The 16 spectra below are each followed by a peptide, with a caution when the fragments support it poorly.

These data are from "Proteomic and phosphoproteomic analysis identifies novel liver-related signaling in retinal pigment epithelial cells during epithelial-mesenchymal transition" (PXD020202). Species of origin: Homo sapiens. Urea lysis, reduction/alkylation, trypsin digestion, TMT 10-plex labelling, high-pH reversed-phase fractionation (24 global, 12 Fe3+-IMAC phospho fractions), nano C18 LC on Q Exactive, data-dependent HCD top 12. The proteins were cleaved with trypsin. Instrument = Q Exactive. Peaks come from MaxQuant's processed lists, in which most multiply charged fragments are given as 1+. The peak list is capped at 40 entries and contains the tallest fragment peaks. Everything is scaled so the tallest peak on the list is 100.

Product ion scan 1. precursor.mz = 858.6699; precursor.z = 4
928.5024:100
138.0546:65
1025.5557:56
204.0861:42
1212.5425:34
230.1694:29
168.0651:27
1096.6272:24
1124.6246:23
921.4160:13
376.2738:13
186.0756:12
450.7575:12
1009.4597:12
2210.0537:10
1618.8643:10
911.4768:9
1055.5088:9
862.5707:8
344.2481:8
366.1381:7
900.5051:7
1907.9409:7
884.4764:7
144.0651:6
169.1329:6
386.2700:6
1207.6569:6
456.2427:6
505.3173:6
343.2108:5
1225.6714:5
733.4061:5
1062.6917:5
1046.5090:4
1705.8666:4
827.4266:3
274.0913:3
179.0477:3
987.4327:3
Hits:
1. (tmt)-RPTETNPVTSNS(ph)DEEC(cam)NETVK(tmt)EK(tmt), probability 55%
2. (tmt)-RPTETNPVTS(ph)NSDEEC(cam)NETVK(tmt)EK(tmt), probability 40%
Localization is not certain.
Protein's organism: Homo sapiens
What each peak is, taking the likeliest candidate: 230.1694 [cleaved tag], 376.2738 [y1], 386.2700 [b1], 456.2427 [b6-NH3++], 505.3173 [y2], 733.4061 [y8++], 862.5707 [y3], 900.5051 [a6], 911.4768 [b6-NH3], 928.5024 [b6], 1025.5557 [b7], 1062.6917 [y5], 1096.6272 [a8], 1124.6246 [b8], 1207.6569 [b9-H2O], 1225.6714 [b9], 1705.8666 [y10-H2O], 1907.9409 [y12-H3PO4], 2210.0537 [y15-H3PO4]

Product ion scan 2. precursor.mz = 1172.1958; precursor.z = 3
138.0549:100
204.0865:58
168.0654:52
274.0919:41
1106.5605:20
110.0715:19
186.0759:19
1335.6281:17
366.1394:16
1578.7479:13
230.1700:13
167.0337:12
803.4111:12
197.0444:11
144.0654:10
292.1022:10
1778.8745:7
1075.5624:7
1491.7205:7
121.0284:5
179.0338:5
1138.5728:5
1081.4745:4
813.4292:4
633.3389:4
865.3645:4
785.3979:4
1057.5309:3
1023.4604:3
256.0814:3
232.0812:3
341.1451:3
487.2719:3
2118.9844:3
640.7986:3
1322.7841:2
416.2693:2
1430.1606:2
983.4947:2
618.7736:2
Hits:
1. (tmt)-STSAGST(ph)PTHC(cam)PQDSLSGVGGDVQEAFAQGTR, probability 60%
2. (tmt)-STSAGS(ph)TPTHC(cam)PQDSLSGVGGDVQEAFAQGTR, probability 25%
Localization is not certain.
Protein's organism: Homo sapiens
What each peak is, taking the likeliest candidate: 110.0715 [H immonium], 230.1700 [cleaved tag], 341.1451 [int(PQD)], 487.2719 [b3-H2O], 618.7736 [b10++], 633.3389 [b5], 803.4111 [b7-H3PO4], 1081.4745 [b9-H2O], 1106.5605 [y10], 1138.5728 [b10-H3PO4], 1335.6281 [y13], 1491.7205 [y15], 1578.7479 [y16], 1778.8745 [y18], 2118.9844 [y21]

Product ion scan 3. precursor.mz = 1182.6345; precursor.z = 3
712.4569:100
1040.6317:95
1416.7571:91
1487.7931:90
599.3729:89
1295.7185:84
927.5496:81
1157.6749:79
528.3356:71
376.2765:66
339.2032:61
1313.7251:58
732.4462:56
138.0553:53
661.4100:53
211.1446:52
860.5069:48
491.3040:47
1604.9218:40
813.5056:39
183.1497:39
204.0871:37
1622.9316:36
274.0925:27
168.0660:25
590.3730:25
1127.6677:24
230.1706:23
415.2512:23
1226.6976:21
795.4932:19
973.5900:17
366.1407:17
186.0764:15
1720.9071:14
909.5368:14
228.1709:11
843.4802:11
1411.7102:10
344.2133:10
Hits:
1. (tmt)-NAIAITNISSSDAPLQPLVSS(ph)PSLQAAVDK(tmt), probability 95%
Protein's organism: Homo sapiens
What each peak is: 183.1497 [int(PL-CO)], 211.1446 [int(PL)], 230.1706 [cleaved tag], 339.2032 [int(PLQ)], 344.2133 [b1], 376.2765 [y1], 415.2512 [b2], 491.3040 [y2], 528.3356 [b3], 590.3730 [y3], 599.3729 [b4], 661.4100 [y4], 712.4569 [b5], 732.4462 [y5], 795.4932 [b6-H2O], 813.5056 [b6], 843.4802 [y6-NH3], 860.5069 [y6], 909.5368 [b7-H2O], 927.5496 [b7], 973.5900 [y7], 1040.6317 [b8], 1127.6677 [b9], 1157.6749 [y9], 1226.6976 [y10-H3PO4], 1313.7251 [y11-H3PO4], 1411.7102 [y11], 1416.7571 [b12], 1487.7931 [b13], 1622.9316 [y14-H3PO4], 1720.9071 [y14]

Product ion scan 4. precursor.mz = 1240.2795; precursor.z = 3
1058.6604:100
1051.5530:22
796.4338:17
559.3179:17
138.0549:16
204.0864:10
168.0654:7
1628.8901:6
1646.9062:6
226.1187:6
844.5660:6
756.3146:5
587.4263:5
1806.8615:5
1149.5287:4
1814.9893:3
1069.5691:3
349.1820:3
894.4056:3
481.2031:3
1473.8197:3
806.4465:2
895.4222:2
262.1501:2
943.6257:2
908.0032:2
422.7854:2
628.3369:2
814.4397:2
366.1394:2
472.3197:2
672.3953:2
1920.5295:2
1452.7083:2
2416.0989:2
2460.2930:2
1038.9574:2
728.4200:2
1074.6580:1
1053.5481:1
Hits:
1. (tmt)-K(tmt)ASVVDPSTESSPAPQEGSEQPASPAS(ph)PLSSR, probability 90%
Protein's organism: Homo sapiens
What each peak is: 226.1187 [int(PQ)], 262.1501 [y2], 349.1820 [y3], 422.7854 [b4++], 472.3197 [b5++], 559.3179 [y5], 587.4263 [b1], 628.3369 [y6-H3PO4], 672.3953 [b9++], 796.4338 [y8-H3PO4], 844.5660 [b4], 894.4056 [y8], 908.0032 [b14++], 943.6257 [b5], 1051.5530 [y11-H3PO4], 1058.6604 [b6], 1149.5287 [y11], 1452.7083 [y15-H3PO4], 1628.8901 [b12-H2O], 1646.9062 [b12], 1806.8615 [y18-H3PO4], 1814.9893 [b14]

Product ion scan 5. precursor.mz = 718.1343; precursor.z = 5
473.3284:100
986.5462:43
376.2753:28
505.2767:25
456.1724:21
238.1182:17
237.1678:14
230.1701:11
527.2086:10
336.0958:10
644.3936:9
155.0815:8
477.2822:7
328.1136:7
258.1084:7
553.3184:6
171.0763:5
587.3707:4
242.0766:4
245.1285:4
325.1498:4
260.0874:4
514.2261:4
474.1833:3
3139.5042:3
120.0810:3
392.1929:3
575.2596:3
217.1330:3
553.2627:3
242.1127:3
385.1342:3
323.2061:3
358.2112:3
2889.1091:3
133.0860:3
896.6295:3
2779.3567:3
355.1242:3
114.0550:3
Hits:
1. (ac)-AGSDTAPFLSQADDPDDGPVPGT(ph)PGLPGSTGNPK(tmt), probability 60%
2. (ac)-AGSDTAPFLS(ph)QADDPDDGPVPGTPGLPGSTGNPK(tmt), probability 25%
Localization is not certain.
Protein's organism: Homo sapiens
What each peak is, taking the likeliest candidate: 114.0550 [b1], 120.0810 [F immonium], 155.0815 [int(GP)], 171.0763 [b2], 217.1330 [int(PF-CO)], 230.1701 [cleaved tag], 237.1678 [y2++], 242.0766 [int(GSD-H2O)], 242.1127 [int(PGS)], 245.1285 [int(PF)], 258.1084 [b3], 260.0874 [int(GSD)], 328.1136 [int(DDP)], 336.0958 [int(PGT(ph))], 355.1242 [b4-H2O], 358.2112 [int(PFL)], 376.2753 [y1], 385.1342 [int(PDDG)], 456.1724 [b5-H2O], 473.3284 [y2], 474.1833 [b5], 514.2261 [int(PGSTGN)], 527.2086 [b6-H2O], 587.3707 [y3], 644.3936 [y4], 986.5462 [y8]

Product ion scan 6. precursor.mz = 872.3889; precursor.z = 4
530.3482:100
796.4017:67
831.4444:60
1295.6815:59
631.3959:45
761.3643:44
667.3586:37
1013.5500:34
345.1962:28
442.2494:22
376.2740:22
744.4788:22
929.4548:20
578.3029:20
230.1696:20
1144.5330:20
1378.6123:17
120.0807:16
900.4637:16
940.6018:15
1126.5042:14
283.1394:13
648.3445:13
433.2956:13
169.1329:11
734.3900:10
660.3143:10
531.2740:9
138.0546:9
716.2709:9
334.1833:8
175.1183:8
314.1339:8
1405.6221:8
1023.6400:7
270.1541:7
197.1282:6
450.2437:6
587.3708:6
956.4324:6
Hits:
1. (tmt)-DPPQEC(cam)STFSPTDSGEEPGQLS(ph)PGVQFQR, probability 99%
Protein's organism: Homo sapiens
What each peak is: 120.0807 [F immonium], 175.1183 [y1], 230.1696 [cleaved tag], 283.1394 [int(PGQ)], 314.1339 [int(PTD)], 345.1962 [b1], 442.2494 [b2], 450.2437 [y3], 578.3029 [y4], 648.3445 [y12-H3PO4++], 667.3586 [b4], 734.3900 [y6], 796.4017 [b5], 831.4444 [y7], 900.4637 [y8-H3PO4], 956.4324 [b6], 1013.5500 [y9-H3PO4], 1126.5042 [b8-H2O], 1295.6815 [y12-H3PO4], 1378.6123 [b10]

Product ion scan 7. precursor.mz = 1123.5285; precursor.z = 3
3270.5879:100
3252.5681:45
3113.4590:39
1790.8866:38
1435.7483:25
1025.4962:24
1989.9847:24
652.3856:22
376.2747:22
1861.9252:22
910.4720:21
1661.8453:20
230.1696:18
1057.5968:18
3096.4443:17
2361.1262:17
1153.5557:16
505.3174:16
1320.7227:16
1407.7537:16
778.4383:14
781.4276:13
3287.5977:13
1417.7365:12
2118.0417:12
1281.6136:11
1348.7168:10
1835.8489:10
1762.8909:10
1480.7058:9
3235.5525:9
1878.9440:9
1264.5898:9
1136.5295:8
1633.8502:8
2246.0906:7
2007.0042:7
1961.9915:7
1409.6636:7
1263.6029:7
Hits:
1. (tmt)-SFGTRPLSSGFS(ph)PEEAQQQDEEFEK(tmt), probability 50%
2. (tmt)-SFGTRPLS(ph)SGFSPEEAQQQDEEFEK(tmt), probability 30%
3. (tmt)-SFGTRPLSS(ph)GFSPEEAQQQDEEFEK(tmt), probability 15%
Localization is not certain.
Protein's organism: Homo sapiens
What each peak is, taking the likeliest candidate: 230.1696 [cleaved tag], 376.2747 [y1], 505.3174 [y2], 652.3856 [y3], 778.4383 [b5], 781.4276 [y4], 910.4720 [y5], 1025.4962 [y6], 1057.5968 [b8-H2O], 1136.5295 [y7-NH3], 1153.5557 [y7], 1263.6029 [y8-H2O], 1264.5898 [y8-NH3], 1281.6136 [y8], 1348.7168 [b11-H2O], 1409.6636 [y9], 1435.7483 [b12-H3PO4], 1480.7058 [y10], 1661.8453 [b14-H3PO4], 1790.8866 [b15-H3PO4], 1835.8489 [y13], 1861.9252 [b16-H3PO4], 1989.9847 [b17-H3PO4], 2118.0417 [b18-H3PO4], 2246.0906 [b19-H3PO4], 2361.1262 [b20-H3PO4]

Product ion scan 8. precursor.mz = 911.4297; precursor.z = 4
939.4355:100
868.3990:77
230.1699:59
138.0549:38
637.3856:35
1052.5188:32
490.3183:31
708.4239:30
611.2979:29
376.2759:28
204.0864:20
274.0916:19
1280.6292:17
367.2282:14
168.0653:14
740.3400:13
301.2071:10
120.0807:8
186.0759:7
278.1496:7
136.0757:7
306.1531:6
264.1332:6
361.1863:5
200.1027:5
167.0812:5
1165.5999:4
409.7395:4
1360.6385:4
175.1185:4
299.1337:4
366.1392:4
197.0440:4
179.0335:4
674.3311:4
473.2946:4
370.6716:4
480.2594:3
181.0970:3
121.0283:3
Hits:
1. (tmt)-HEDEQALLDQNSQT(ph)PPPS(ph)PFSVQAFNK(tmt), probability 35%
2. (tmt)-HEDEQALLDQNSQT(ph)PPPSPFS(ph)VQAFNK(tmt), probability 15%
3. (tmt)-HEDEQALLDQNSQTPPPS(ph)PFS(ph)VQAFNK(tmt), probability 15%
4. (tmt)-HEDEQALLDQNS(ph)QTPPPS(ph)PFSVQAFNK(tmt), probability 10%
Localization is not certain.
What each peak is, taking the likeliest candidate: 120.0807 [F immonium], 200.1027 [int(QA)], 230.1699 [cleaved tag], 306.1531 [b3++], 367.2282 [b1], 370.6716 [b4++], 376.2759 [y1], 473.2946 [y2-NH3], 490.3183 [y2], 611.2979 [b3], 637.3856 [y3], 708.4239 [y4], 740.3400 [b4], 868.3990 [b5], 939.4355 [b6], 1052.5188 [b7], 1165.5999 [b8], 1280.6292 [b9]

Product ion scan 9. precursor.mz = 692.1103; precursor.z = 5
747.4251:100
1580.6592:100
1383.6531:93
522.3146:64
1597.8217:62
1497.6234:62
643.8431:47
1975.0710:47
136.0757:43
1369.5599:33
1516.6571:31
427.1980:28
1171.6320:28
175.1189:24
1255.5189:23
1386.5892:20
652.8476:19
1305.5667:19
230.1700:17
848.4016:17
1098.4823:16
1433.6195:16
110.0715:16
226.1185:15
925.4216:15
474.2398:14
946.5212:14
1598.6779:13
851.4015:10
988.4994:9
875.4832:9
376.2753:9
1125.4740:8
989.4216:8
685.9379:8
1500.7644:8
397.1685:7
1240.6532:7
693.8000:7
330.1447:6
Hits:
1. (tmt)-EDSSGM(ox)HHENQTYPPYS(ph)PQAQPQPIHR, probability 99%
Protein's organism: Homo sapiens
What each peak is: 110.0715 [H immonium], 136.0757 [Y immonium], 175.1189 [y1], 226.1185 [int(PQ)], 230.1700 [cleaved tag], 474.2398 [b2], 522.3146 [y4], 747.4251 [y6], 848.4016 [y14++], 875.4832 [y7], 925.4216 [b7-CH4SO], 946.5212 [y8], 989.4216 [b7], 1171.6320 [y10], 1240.6532 [y11-H3PO4], 1255.5189 [b9], 1305.5667 [b10-CH4SO], 1369.5599 [b10], 1433.6195 [b11-CH4SO], 1497.6234 [b11], 1500.7644 [y13-H3PO4], 1580.6592 [b12-H2O], 1597.8217 [y14-H3PO4], 1598.6779 [b12]

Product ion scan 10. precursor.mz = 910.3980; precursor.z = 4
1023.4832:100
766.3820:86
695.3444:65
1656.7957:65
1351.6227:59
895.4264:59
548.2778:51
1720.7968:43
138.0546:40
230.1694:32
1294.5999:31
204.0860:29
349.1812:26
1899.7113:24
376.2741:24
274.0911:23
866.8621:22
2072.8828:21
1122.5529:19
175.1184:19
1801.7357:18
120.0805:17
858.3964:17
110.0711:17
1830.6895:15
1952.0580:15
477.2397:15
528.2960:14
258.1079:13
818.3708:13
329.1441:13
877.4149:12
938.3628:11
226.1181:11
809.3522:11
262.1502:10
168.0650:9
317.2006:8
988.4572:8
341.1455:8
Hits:
1. (tmt)-SAS(ph)AC(cam)ST(ph)PTHTPQDSLTGVGGDVQEAFAQSSR, probability 40%
2. (tmt)-SAS(ph)AC(cam)STPTHT(ph)PQDSLTGVGGDVQEAFAQSSR, probability 20%
3. (tmt)-SAS(ph)AC(cam)S(ph)TPTHTPQDSLTGVGGDVQEAFAQSSR, probability 10%
4. (tmt)-SASAC(cam)S(ph)T(ph)PTHTPQDSLTGVGGDVQEAFAQSSR, probability 5%
Localization is not certain.
What each peak is, taking the likeliest candidate: 110.0711 [H immonium], 120.0805 [F immonium], 175.1184 [y1], 226.1181 [int(PQ)], 230.1694 [cleaved tag], 258.1079 [int(QE)], 262.1502 [y2], 317.2006 [b1], 329.1441 [int(QEA)], 341.1455 [int(PQD)], 349.1812 [y3], 477.2397 [y4], 528.2960 [b4-H3PO4], 548.2778 [y5], 695.3444 [y6], 766.3820 [y7], 809.3522 [b13-H3PO4++], 866.8621 [b14-H3PO4++], 877.4149 [y8-H2O], 895.4264 [y8], 1023.4832 [y9], 1122.5529 [y10], 1294.5999 [y12], 1351.6227 [y13], 1830.6895 [b14], 1899.7113 [b15-H2O]

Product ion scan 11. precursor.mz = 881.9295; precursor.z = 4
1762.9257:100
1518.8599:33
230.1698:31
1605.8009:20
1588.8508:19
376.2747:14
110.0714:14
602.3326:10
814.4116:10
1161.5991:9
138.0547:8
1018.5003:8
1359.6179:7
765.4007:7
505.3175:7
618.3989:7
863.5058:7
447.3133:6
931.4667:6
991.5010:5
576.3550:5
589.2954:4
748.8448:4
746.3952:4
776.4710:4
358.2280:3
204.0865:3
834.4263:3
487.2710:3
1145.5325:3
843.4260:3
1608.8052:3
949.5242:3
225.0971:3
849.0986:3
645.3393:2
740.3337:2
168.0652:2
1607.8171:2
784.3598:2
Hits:
1. (tmt)-QEASTGQSPEDHASLAPPLS(ph)PDHSSLEAK(tmt), probability 95%
Protein's organism: Homo sapiens
What each peak is: 110.0714 [H immonium], 230.1698 [cleaved tag], 358.2280 [b1], 376.2747 [y1], 447.3133 [y2], 487.2710 [b2], 576.3550 [y3], 645.3393 [b4], 740.3337 [b12-NH3++], 746.3952 [b5], 748.8448 [b12++], 776.4710 [y5], 784.3598 [b13++], 863.5058 [y6], 931.4667 [b7], 1018.5003 [b8], 1359.6179 [b11], 1588.8508 [y13-H3PO4]

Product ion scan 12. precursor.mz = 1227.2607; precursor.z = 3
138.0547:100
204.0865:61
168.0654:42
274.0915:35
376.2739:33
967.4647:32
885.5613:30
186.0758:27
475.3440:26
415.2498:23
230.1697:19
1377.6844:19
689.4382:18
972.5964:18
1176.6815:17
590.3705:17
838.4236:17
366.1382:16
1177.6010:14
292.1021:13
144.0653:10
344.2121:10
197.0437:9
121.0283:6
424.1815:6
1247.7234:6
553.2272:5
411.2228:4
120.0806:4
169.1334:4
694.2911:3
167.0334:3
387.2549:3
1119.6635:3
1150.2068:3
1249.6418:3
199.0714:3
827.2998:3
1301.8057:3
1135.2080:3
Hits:
1. (tmt)-NAPPGGDEPLAETESES(ph)EAELAGFSPVVDVK(tmt), probability 45%
2. (tmt)-NAPPGGDEPLAETES(ph)ESEAELAGFSPVVDVK(tmt), probability 40%
3. (tmt)-NAPPGGDEPLAET(ph)ESESEAELAGFSPVVDVK(tmt), probability 10%
Localization is not certain.
Protein's organism: Homo sapiens
What each peak is, taking the likeliest candidate: 120.0806 [F immonium], 230.1697 [cleaved tag], 344.2121 [b1], 376.2739 [y1], 387.2549 [a2], 411.2228 [int(EPLA)], 415.2498 [b2], 424.1815 [int(PPGGD)], 475.3440 [y2], 553.2272 [int(PPGGDE)], 590.3705 [y3], 689.4382 [y4], 838.4236 [b7], 885.5613 [y6], 967.4647 [b8], 972.5964 [y7], 1119.6635 [y8], 1176.6815 [y9], 1177.6010 [b10], 1247.7234 [y10], 1377.6844 [b12]

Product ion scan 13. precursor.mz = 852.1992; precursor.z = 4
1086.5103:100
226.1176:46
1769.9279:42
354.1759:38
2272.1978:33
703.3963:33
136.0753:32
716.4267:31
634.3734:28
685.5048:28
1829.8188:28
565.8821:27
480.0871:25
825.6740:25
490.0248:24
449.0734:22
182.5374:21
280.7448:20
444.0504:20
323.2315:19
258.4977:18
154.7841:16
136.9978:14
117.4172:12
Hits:
1. (tmt)-QLYC(cam)YEVVPQQPALSPVTQC(cam)VLESVLR, probability 60%
What each peak is: 136.0753 [Y immonium], 354.1759 [int(PQQ)], 634.3734 [b3], 716.4267 [y6], 1086.5103 [b6]

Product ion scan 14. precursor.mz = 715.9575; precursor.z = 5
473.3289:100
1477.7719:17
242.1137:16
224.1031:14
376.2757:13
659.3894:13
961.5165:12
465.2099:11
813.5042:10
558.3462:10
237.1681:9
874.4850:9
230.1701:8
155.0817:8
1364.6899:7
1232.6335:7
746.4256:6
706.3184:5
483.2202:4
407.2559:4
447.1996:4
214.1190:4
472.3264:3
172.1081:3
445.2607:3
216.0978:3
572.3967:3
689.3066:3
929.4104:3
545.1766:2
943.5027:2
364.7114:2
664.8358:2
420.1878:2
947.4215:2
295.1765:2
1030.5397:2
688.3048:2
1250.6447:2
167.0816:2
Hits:
1. (tmt)-TNLTSQSSTTNLPGSPGSPGSPGSPGS(ph)PGSVPK(tmt), probability 20%
2. (tmt)-TNLTSQSSTTNLPGSPGSPGSPGS(ph)PGSPGSVPK(tmt), probability 20%
3. (tmt)-TNLTSQSSTTNLPGSPGSPGS(ph)PGSPGSPGSVPK(tmt), probability 15%
4. (tmt)-TNLTSQSSTTNLPGSPGS(ph)PGSPGSPGSPGSVPK(tmt), probability 15%
Localization is not certain.
What each peak is, taking the likeliest candidate: 155.0817 [int(PG)], 216.0978 [int(SQ)], 224.1031 [int(PGS-H2O)], 230.1701 [cleaved tag], 237.1681 [y2++], 242.1137 [int(PGS)], 376.2757 [y1], 407.2559 [y6++], 445.2607 [b2], 473.3289 [y2], 483.2202 [int(PGSPGS)], 558.3462 [b3], 572.3967 [y3], 659.3894 [b4], 746.4256 [b5], 813.5042 [y6], 874.4850 [b6], 943.5027 [b7-H2O], 961.5165 [b7], 1030.5397 [b8-H2O], 1232.6335 [b10-H2O], 1250.6447 [b10], 1364.6899 [b11], 1477.7719 [b12]

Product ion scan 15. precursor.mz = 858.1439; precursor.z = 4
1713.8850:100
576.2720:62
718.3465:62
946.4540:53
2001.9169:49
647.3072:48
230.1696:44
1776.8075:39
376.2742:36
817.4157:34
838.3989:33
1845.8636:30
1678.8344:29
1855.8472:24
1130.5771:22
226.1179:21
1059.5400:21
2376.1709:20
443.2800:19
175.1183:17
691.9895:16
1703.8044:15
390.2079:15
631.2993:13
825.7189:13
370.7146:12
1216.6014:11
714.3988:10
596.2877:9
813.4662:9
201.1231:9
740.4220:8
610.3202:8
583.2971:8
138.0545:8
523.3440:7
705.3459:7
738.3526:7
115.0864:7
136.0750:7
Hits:
1. (tmt)-RVS(ph)GEPQQSGDGSLS(ph)PQAEAIEVAAGESAGR, probability 65%
2. (tmt)-RVS(ph)GEPQQSGDGS(ph)LSPQAEAIEVAAGESAGR, probability 20%
Localization is not certain.
Protein's organism: Homo sapiens
What each peak is, taking the likeliest candidate: 175.1183 [y1], 201.1231 [int(SL)], 226.1179 [int(PQ)], 230.1696 [cleaved tag], 370.7146 [b5-H3PO4++], 390.2079 [y4], 576.2720 [y6], 596.2877 [b8++], 610.3202 [int(PQAEAI)], 647.3072 [y7], 705.3459 [b12-H3PO4++], 718.3465 [y8], 740.4220 [b5-H3PO4], 817.4157 [y9], 838.3989 [b5], 946.4540 [y10], 1059.5400 [y11], 1130.5771 [y12], 1776.8075 [b15-H3PO4], 2001.9169 [b17-H3PO4]

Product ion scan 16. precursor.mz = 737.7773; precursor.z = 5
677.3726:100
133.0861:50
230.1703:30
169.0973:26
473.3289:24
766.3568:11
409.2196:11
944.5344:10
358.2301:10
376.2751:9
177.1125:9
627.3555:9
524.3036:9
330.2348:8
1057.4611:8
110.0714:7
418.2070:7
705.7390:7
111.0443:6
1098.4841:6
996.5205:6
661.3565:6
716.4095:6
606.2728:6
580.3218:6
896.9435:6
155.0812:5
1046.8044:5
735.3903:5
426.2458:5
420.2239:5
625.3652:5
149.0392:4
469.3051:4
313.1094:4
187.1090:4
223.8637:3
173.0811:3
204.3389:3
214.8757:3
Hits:
1. (tmt)-GAPS(ph)PGVLGPHASEPQLAPPAC(cam)TPAAPAVPGPPGPR, probability 35%
2. (tmt)-GAPSPGVLGPHASEPQLAPPAC(cam)T(ph)PAAPAVPGPPGPR, probability 20%
3. (tmt)-GAPSPGVLGPHAS(ph)EPQLAPPAC(cam)TPAAPAVPGPPGPR, probability 5%
Localization is not certain.
What each peak is, taking the likeliest candidate: 110.0714 [H immonium], 230.1703 [cleaved tag], 330.2348 [a2], 358.2301 [b2], 409.2196 [y4-NH3], 426.2458 [y4], 524.3036 [b4-H3PO4], 580.3218 [y6], 677.3726 [y7], 944.5344 [y10]